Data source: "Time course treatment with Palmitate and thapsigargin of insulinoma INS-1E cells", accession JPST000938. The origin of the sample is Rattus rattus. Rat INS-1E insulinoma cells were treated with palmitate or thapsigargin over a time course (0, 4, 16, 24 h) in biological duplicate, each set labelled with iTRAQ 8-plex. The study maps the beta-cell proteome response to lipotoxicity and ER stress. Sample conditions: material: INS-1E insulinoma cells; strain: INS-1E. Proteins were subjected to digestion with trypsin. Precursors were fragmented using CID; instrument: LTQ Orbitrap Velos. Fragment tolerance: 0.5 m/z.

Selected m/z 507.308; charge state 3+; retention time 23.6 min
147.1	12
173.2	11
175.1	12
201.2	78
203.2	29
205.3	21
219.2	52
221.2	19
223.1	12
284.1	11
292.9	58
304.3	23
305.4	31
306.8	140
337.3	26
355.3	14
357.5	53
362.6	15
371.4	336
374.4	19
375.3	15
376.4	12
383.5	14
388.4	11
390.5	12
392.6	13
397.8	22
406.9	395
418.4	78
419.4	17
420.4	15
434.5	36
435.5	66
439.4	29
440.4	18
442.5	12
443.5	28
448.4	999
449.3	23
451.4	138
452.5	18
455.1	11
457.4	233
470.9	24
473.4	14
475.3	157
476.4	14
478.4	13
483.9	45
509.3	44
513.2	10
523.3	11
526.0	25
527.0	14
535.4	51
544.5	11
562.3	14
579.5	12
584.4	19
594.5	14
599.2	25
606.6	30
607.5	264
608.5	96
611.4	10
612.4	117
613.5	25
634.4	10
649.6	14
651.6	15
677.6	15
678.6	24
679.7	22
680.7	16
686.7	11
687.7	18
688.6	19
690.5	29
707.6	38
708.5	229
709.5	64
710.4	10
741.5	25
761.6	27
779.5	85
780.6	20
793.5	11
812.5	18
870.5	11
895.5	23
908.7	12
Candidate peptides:
#1 (itraq8)-LGHEATVGK(itraq8)	0.99
Formula: C53[13C]14H114N18[15N]2O19
Bonds covered: 7 of 8
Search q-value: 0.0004
From protein: ATP-citrate synthase (Acly, P16638)
Measured neutral mass: 1518.902 Da
Explained peaks:
- 304.3: y3^2+
- 306.8: b3^2+
- 371.4: b4^2+
- 406.9: b5^2+
- 418.4: b1
- 419.4: b1 13C
- 448.4: b6-H2O^2+
- 451.4: y1
- 452.5: y1 13C
- 457.4: b6^2+ or b2-H2O
- 475.3: b2
- 476.4: b2 13C
- 535.4: b8^2+
- 607.5: y3
- 608.5: y3 13C
- 612.4: b3
- 613.5: b3 13C
- 708.5: y4
- 709.5: y4 13C
- 741.5: b4
- 761.6: y5-H2O
- 779.5: y5
- 780.6: y5 13C
- 895.5: b6-H2O